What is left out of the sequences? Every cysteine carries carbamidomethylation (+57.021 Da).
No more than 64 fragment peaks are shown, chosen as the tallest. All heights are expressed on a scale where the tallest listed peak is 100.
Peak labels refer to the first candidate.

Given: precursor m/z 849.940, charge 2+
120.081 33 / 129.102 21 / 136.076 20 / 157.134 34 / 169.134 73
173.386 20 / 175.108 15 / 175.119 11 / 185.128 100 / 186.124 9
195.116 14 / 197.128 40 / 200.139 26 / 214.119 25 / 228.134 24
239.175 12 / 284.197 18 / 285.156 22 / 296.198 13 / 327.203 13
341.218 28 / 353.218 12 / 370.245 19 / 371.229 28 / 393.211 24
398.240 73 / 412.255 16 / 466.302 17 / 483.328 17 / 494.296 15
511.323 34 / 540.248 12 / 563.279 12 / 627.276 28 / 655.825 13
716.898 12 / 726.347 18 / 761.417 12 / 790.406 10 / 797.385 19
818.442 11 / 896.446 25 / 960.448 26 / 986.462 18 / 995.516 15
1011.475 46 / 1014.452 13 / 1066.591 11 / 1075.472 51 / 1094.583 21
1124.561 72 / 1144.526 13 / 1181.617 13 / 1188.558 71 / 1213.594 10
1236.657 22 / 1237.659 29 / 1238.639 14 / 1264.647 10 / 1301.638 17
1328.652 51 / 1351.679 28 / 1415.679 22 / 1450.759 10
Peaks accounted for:
136.076 → immonium Y
157.134 → a2
175.108 → y2
185.128 → b2
284.197 → b3
285.156 → AVN internal
296.198 → PVV internal
327.203 → VNI internal
341.218 → NIL internal
353.218 → y4-H2O
370.245 → a4
371.229 → y4
398.240 → b4
483.328 → a5
494.296 → b5-NH3
511.323 → b5
761.417 → b7
995.516 → b9
1011.475 → y10-CH4SO
1066.591 → a10
1075.472 → y10
1094.583 → b10
1124.561 → y11-CH4SO
1181.617 → b11
1188.558 → y11
1264.647 → b12-CH4SO
1301.638 → y12
1328.652 → b12
1351.679 → y13-CH4SO
1415.679 → y13
1450.759 → y14-CH4SO
ID: IAVNILDYAVSM(ox)PVVG plus a sodium ion in place of a proton (+21.982 Da), site not determined
Probability correct: 0.90
Precursor neutral mass: 1697.865 Da

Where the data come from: Sample conditions: organism: human gut microbiota; material: fecal microbes (stool). The digest was prepared with trypsin. Acquired on Orbitrap Fusion with HCD.